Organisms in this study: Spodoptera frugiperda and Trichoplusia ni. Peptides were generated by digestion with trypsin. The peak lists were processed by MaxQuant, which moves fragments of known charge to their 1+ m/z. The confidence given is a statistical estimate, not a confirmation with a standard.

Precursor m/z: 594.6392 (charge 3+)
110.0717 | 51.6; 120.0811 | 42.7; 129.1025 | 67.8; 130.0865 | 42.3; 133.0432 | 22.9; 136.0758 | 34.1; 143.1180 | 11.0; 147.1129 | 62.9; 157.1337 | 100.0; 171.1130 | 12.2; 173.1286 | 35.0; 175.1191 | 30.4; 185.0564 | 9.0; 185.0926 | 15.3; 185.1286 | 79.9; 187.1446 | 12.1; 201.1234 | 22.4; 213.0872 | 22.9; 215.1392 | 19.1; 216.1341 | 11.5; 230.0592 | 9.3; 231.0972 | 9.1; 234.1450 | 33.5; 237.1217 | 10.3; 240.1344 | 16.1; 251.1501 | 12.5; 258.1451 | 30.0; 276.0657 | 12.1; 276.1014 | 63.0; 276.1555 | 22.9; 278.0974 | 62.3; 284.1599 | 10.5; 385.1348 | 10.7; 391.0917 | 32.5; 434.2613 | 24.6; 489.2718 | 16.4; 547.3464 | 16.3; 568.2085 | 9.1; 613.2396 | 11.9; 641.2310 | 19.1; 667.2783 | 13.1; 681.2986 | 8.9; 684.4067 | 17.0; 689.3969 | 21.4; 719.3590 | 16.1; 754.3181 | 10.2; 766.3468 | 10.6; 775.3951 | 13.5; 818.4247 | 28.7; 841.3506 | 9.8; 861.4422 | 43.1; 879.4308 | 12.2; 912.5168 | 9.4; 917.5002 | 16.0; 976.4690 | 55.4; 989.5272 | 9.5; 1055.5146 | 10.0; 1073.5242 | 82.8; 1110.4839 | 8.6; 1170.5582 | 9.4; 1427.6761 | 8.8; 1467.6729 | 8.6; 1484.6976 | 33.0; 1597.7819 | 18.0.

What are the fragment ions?
mz,ion
147.1129,y1 +K
276.1555,y2 +E
489.2718,y4 +NV
719.3590,y6 +TE
818.4247,y7 +V
917.5002,y8 +V
1427.6761,y13
1484.6976,y14 +G
1597.7819,y15 +L
185.1286,b2 +LA
129.1025,y1-H2O
130.0865,y1-NH3
258.1451,y2-H2O
1467.6729,y14-NH3
157.1337,a2
110.0717,immonium H

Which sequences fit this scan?
LALGSGDNHVVTENVEK
Estimated confidence: confident

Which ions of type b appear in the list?
b2.

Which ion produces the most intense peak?
m/z 157.1337 corresponds to a2, i.e. the first 2 residues (LA), charge 1+, minus CO.